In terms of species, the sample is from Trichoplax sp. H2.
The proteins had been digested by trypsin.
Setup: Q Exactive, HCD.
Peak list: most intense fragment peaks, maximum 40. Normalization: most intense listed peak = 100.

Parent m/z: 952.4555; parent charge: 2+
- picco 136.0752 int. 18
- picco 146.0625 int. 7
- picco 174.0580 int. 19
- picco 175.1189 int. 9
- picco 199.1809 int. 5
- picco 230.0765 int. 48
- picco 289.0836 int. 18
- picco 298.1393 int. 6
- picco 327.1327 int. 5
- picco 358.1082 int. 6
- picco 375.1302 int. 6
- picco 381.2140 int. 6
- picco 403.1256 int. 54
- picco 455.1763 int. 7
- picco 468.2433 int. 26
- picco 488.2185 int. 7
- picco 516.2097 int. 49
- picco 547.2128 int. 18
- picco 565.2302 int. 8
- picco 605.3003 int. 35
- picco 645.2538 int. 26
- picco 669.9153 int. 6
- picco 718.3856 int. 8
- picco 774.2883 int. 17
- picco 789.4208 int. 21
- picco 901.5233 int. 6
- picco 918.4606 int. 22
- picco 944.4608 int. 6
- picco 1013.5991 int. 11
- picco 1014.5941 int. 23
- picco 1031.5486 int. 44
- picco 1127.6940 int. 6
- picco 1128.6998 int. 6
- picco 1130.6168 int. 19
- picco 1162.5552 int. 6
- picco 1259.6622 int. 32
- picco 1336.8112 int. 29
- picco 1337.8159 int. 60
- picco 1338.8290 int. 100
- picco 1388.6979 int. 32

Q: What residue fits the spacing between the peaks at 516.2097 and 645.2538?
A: For a gap of 129.0441, the match is glutamate (E), with residue mass 129.0426.

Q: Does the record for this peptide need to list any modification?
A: Yes, list acetylation on the N-terminus.

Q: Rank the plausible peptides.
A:
1) [Acetyl]-MDNLEEVLEALHSFSK 99%

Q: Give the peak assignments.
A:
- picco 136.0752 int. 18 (?)
- picco 146.0625 int. 7 (a1)
- picco 174.0580 int. 19 (b1)
- picco 175.1189 int. 9 (?)
- picco 199.1809 int. 5 (?)
- picco 230.0765 int. 48 (DN internal)
- picco 289.0836 int. 18 (b2)
- picco 298.1393 int. 6 (?)
- picco 327.1327 int. 5 (?)
- picco 358.1082 int. 6 (?)
- picco 375.1302 int. 6 (a3)
- picco 381.2140 int. 6 (y3)
- picco 403.1256 int. 54 (b3)
- picco 455.1763 int. 7 (?)
- picco 468.2433 int. 26 (y4)
- picco 488.2185 int. 7 (a4)
- picco 516.2097 int. 49 (b4)
- picco 547.2128 int. 18 (?)
- picco 565.2302 int. 8 (?)
- picco 605.3003 int. 35 (y5)
- picco 645.2538 int. 26 (b5)
- picco 669.9153 int. 6 (?)
- picco 718.3856 int. 8 (y6)
- picco 774.2883 int. 17 (b6)
- picco 789.4208 int. 21 (y7)
- picco 901.5233 int. 6 (?)
- picco 918.4606 int. 22 (y8)
- picco 944.4608 int. 6 (?)
- picco 1013.5991 int. 11 (?)
- picco 1014.5941 int. 23 (?)
- picco 1031.5486 int. 44 (y9)
- picco 1127.6940 int. 6 (?)
- picco 1128.6998 int. 6 (?)
- picco 1130.6168 int. 19 (y10)
- picco 1162.5552 int. 6 (?)
- picco 1259.6622 int. 32 (y11)
- picco 1336.8112 int. 29 (?)
- picco 1337.8159 int. 60 (?)
- picco 1338.8290 int. 100 (?)
- picco 1388.6979 int. 32 (y12)

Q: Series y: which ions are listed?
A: y3, y4, y5, y6, y7, y8, y9, y10, y11 and y12.

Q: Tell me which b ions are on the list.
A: b1, b2, b3, b4, b5 and b6.

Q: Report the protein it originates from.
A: Serine/threonine-protein phosphatase 4 regulatory subunit 2 (TRIADDRAFT_55408, B3RUT7, Trichoplax adhaerens), residues 1 to 16.